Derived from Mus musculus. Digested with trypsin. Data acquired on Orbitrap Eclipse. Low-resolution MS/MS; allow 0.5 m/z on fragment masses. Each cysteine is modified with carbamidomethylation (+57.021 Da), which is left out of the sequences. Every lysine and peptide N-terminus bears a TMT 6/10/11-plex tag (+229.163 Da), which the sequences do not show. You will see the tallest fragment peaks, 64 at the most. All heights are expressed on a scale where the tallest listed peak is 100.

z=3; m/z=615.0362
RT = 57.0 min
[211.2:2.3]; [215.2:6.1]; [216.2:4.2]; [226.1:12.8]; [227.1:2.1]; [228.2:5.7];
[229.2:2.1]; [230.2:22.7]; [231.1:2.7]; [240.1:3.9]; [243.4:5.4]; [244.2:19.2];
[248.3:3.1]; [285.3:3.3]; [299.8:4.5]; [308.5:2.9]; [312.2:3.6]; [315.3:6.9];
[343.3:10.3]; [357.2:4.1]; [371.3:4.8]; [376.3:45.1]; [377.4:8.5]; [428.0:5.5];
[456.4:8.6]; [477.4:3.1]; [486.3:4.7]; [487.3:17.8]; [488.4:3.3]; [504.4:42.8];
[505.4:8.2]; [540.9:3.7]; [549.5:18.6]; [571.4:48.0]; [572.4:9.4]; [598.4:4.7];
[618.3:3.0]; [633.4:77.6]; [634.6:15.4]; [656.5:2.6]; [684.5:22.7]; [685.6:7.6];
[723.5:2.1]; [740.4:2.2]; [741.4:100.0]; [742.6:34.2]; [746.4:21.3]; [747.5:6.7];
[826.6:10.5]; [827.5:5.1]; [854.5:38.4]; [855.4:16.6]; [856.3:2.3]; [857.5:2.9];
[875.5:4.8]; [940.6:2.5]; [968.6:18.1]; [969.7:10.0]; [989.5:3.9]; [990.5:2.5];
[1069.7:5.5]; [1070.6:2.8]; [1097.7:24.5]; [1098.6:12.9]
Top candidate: ILDLGLNEIEQK (0.99)
Calculated mass: 1842.0868 Da
Precursor error: -0.0 ppm
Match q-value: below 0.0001
Taxon: Mus musculus
Order not shown by the fragments: none
Fragment matches:
[211.2:2.3] (unknown); [215.2:6.1] (unknown); [216.2:4.2] (unknown); [226.1:12.8] (unknown); [227.1:2.1] (unknown); [228.2:5.7] (unknown);
[229.2:2.1] (unknown); [230.2:22.7] (unknown); [231.1:2.7] (unknown); [240.1:3.9] (unknown); [243.4:5.4] (unknown); [244.2:19.2] (unknown);
[248.3:3.1] (unknown); [285.3:3.3] (unknown); [299.8:4.5] (unknown); [308.5:2.9] (unknown); [312.2:3.6] (unknown); [315.3:6.9] (a_1);
[343.3:10.3] (b_1); [357.2:4.1] (unknown); [371.3:4.8] (unknown); [376.3:45.1] (y_1); [377.4:8.5] (y_1 isotope); [428.0:5.5] (b_6++);
[456.4:8.6] (b_2); [477.4:3.1] (unknown); [486.3:4.7] (unknown); [487.3:17.8] (y_2-NH3); [488.4:3.3] (y_2-NH3 isotope); [504.4:42.8] (y_2);
[505.4:8.2] (y_2 isotope); [540.9:3.7] (unknown); [549.5:18.6] (b_8++); [571.4:48.0] (b_3); [572.4:9.4] (b_3 isotope); [598.4:4.7] (unknown);
[618.3:3.0] (unknown); [633.4:77.6] (y_3); [634.6:15.4] (y_3 isotope); [656.5:2.6] (a_4); [684.5:22.7] (b_4); [685.6:7.6] (b_4 isotope);
[723.5:2.1] (b_5-H2O); [740.4:2.2] (unknown); [741.4:100.0] (b_5); [742.6:34.2] (b_5 isotope); [746.4:21.3] (y_4); [747.5:6.7] (y_4 isotope);
[826.6:10.5] (unknown); [827.5:5.1] (unknown); [854.5:38.4] (b_6); [855.4:16.6] (b_6 isotope); [856.3:2.3] (unknown); [857.5:2.9] (y_5-H2O);
[875.5:4.8] (y_5); [940.6:2.5] (unknown); [968.6:18.1] (b_7); [969.7:10.0] (b_7 isotope); [989.5:3.9] (y_6); [990.5:2.5] (y_6 isotope);
[1069.7:5.5] (unknown); [1070.6:2.8] (unknown); [1097.7:24.5] (b_8); [1098.6:12.9] (b_8 isotope)